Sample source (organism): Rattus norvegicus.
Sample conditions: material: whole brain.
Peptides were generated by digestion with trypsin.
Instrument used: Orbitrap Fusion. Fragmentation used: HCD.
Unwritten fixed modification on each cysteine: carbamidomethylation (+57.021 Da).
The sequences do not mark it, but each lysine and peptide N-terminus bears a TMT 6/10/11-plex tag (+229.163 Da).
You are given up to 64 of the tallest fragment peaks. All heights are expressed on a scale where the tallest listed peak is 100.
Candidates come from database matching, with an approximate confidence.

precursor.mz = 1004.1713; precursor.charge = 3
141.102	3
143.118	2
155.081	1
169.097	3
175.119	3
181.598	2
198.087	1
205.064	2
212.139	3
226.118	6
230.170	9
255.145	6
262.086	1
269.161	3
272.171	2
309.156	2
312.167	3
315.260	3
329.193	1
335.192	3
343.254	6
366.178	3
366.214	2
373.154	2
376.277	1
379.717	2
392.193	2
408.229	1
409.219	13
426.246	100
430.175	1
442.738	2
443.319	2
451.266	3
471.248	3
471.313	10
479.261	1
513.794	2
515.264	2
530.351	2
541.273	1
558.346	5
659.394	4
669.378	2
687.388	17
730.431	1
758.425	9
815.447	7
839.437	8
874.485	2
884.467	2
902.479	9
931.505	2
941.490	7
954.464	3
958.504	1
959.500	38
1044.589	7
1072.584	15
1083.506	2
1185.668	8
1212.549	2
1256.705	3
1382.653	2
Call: LQSEAGSGILAPAGM[+15.9949]GLEEDGLQDPGPR
Estimated confidence: confident, 99%
Modified residues: oxidation on M15
Monoisotopic mass: 3009.4916 Da
Cleavages seen: 21 of 27
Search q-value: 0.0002
Neutral mass: 3009.492 Da
Ions assigned: 175.119 (y1) | 272.171 (y2) | 329.193 (y3) | 426.246 (y4) | 541.273 (y5) | 839.437 (y8) | 954.464 (y9) | 1083.506 (y10) | 1212.549 (y11) | 1382.653 (y13) | 343.254 (b1) | 471.313 (b2) | 558.346 (b3) | 687.388 (b4) | 758.425 (b5) | 815.447 (b6) | 902.479 (b7) | 959.500 (b8) | 1072.584 (b9) | 1185.668 (b10) | 1256.705 (b11) | 255.145 (y2-NH3) | 312.167 (y3-NH3) | 409.219 (y4-NH3) | 669.378 (b4-H2O) | 884.467 (b7-H2O) | 941.490 (b8-H2O) | 315.260 (a1) | 443.319 (a2) | 530.351 (a3) | 659.394 (a4) | 730.431 (a5) | 874.485 (a7) | 931.505 (a8) | 1044.589 (a9) | 141.102 (int(AP-CO)) | 155.081 (int(PG)) | 169.097 (int(AP)) | 205.064 (int(GM[+15.9949])) | 226.118 (int(PAG)) | 262.086 (int(GM[+15.9949]G)) | 373.154 (int(PAGM[+15.9949])) | 430.175 (int(PAGM[+15.9949]G)) | 230.170 (cleaved tag)